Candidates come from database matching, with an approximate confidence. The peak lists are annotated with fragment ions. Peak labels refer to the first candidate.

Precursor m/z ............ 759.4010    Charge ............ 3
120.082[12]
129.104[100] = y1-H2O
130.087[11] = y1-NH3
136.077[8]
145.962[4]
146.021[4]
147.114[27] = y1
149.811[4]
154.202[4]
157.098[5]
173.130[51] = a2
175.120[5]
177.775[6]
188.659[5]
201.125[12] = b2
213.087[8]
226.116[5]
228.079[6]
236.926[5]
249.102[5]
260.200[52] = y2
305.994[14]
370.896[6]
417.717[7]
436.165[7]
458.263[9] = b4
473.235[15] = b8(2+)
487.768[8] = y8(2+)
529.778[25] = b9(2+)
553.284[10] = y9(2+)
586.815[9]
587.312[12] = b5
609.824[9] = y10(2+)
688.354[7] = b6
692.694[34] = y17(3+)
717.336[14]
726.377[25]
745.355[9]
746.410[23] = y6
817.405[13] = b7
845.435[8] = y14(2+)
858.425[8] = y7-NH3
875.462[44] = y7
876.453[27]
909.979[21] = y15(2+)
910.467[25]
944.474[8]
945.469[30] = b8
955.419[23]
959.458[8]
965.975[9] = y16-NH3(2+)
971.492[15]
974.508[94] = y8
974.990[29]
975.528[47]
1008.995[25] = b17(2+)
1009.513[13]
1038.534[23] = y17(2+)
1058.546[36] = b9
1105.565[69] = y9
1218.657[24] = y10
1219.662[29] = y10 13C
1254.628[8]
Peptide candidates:
- SLKEETEQLLMVENKEDLK	0.99
Molecular formula: C97H166N24O36S; Explained intensity: 69%; Precursor neutral mass: 2275.181 Da; Stretches of unproven order: S1-L2, K3-E4, N14-D17

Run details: organism=Homo sapiens. Dissociation method: HCD.